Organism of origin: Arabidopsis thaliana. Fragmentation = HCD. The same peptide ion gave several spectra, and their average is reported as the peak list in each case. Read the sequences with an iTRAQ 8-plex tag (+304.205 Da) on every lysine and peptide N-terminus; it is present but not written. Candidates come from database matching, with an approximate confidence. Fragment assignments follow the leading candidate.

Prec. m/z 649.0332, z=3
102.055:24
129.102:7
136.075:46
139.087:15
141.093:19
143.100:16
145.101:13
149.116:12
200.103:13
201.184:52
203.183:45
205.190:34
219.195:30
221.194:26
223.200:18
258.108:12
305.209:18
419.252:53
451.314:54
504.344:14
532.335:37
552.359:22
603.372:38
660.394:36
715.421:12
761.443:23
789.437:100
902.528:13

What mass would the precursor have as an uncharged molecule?
In daltons, 1944.078, from (m/z − 1.00728) × 3.

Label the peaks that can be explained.
789.437 (b5), 451.314 (y1), 419.252 (b1), 136.075 (imm(Y)), 603.372 (b3), 532.335 (b2), 660.394 (b4), 102.055 (imm(E)), 761.443 (a5), 552.359 (y2), 305.209 (whole tag), 504.344 (a2), 200.103 (int(AQ)), 715.421 (y3), 258.108 (int(QE))

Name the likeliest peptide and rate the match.
NLAGEIAQEYTK (0.99)

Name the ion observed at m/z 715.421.
mz=715.421; ion=y3; description=the last 3 residues (YTK), charge 1+

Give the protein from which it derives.
26S proteasome non-ATPase regulatory subunit 2 homolog A (RPN1A, Q9SIV2), residues 157 to 168.

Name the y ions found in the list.
y1, y2 and y3.